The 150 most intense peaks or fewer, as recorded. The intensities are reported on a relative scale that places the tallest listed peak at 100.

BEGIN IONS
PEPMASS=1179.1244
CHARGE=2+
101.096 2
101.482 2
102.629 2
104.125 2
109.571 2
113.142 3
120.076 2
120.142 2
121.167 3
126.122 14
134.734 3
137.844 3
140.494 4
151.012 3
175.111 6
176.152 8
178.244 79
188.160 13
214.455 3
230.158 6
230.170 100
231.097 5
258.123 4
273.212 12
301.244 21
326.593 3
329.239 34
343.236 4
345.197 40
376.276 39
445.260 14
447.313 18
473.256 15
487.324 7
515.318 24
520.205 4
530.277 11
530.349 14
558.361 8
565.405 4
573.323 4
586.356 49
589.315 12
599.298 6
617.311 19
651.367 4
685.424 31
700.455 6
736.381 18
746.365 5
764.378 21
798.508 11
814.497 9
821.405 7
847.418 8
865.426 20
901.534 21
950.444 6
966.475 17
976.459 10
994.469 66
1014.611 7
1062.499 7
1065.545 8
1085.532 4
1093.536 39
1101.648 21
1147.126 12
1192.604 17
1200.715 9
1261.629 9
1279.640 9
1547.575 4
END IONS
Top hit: (tmt)-DQGSFTEVVSISNLGM(ox)AK(tmt), firm
Mods: a TMT 6/10/11-plex tag on the N-terminus, oxidation on M16 and a TMT 6/10/11-plex tag on K18
Molecular formula: C96[13C]8H171N23[15N]2O34S
Error: -0.3 ppm
Intensity explained: 61%
Backbone bonds with an ion: 13 of 17
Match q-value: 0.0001
Protein: Cation-independent mannose-6-phosphate receptor (IGF2R, P11717)
Protein's organism: Homo sapiens
Measured neutral mass: 2356.234 Da
What each peak is:
- y1, 376.276
- y2, 447.313
- y4, 651.367
- b1, 345.197
- b2, 473.256
- b3, 530.277
- b4, 617.311
- b5, 764.378
- b6, 865.426
- b7, 994.469
- b8, 1093.536
- b9, 1192.604
- b10, 1279.640
- y3-CH4SO, 530.349
- y5-CH4SO, 700.455
- y6-CH4SO, 814.497
- y7-CH4SO, 901.534
- y8-CH4SO, 1014.611
- y9-CH4SO, 1101.648
- y10-CH4SO, 1200.715
- b4-H2O, 599.298
- b5-H2O, 746.365
- b6-H2O, 847.418
- b7-H2O, 976.459
- b10-H2O, 1261.629
- a2, 445.260
- a4, 589.315
- a5, 736.381
- a7, 966.475
- a8, 1065.545
- prec-CH4SO(2+), 1147.126
- tag ion, 230.170
- reporter, 126.122

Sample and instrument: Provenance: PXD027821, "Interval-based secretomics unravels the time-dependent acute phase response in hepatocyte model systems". The sample analysed here came from Homo sapiens. The sample: material: secretome (cell culture supernatant). Digestion of the proteins employed trypsin. Data acquired on Q Exactive.